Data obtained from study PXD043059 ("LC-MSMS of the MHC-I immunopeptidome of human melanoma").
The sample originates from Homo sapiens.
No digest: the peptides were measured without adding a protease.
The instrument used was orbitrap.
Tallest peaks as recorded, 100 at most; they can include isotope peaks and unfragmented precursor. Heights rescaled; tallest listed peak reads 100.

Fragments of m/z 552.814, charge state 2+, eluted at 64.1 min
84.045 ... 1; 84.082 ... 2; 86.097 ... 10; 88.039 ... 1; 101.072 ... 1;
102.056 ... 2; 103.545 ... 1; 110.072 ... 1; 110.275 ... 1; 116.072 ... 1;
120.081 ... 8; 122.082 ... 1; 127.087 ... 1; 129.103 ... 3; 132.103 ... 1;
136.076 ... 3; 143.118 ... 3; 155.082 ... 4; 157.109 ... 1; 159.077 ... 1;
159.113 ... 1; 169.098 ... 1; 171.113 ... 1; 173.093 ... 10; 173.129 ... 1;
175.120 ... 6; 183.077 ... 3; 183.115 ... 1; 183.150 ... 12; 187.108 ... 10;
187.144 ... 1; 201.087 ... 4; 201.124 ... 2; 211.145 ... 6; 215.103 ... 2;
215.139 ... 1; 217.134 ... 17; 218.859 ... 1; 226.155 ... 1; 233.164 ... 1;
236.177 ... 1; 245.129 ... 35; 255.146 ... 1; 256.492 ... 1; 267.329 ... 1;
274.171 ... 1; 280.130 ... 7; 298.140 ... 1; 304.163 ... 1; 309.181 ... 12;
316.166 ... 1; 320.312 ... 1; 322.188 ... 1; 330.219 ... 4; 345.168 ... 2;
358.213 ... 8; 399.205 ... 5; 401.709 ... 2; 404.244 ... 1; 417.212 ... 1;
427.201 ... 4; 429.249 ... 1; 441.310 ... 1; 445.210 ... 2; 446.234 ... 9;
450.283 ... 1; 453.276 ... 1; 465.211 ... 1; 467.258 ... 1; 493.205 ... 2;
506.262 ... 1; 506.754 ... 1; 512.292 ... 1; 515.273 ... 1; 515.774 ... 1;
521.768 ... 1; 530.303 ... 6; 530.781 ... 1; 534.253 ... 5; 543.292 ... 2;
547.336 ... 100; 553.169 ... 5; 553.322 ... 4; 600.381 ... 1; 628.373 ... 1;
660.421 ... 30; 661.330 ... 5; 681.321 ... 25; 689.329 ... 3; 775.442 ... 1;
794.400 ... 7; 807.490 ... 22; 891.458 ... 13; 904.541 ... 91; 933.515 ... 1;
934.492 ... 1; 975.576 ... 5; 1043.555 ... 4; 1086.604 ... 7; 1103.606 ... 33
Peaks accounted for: 84.045 imm E-H2O, 84.082 imm K-NH3, 86.097 imm L/I, 102.056 a1, 120.081 imm F, 157.109 y1-H2O, 169.098 internal-AP, 173.093 a2, 175.120 y1, 183.077 b2-H2O, 183.150 internal-IP-CO, 201.087 b2, 211.145 internal-IP, 217.134 internal-PF-CO, 226.155 internal-PK, 245.129 internal-PF, 274.171 y4²⁺, 280.130 b3-H2O, 298.140 b3, 316.166 internal-APF, 322.188 y2, 358.213 internal-PFI, 404.244 y6²⁺, 417.212 a4, 427.201 b4-H2O, 429.249 internal-APFI, 445.210 b4, 450.283 y3, 530.303 y4-NH3, 547.336 y4, 660.421 y5, 807.490 y6, 904.541 y7, 975.576 y8
Best candidate: EAPFIPKFR
P(correct): 99%
Next best: n/a
Molecular formula: C54H81N13O12
Intensity explained: 66%
Protein match: cAMP-dependent protein kinase catalytic subunit beta (PRKACB, P22694)
Species: Homo sapiens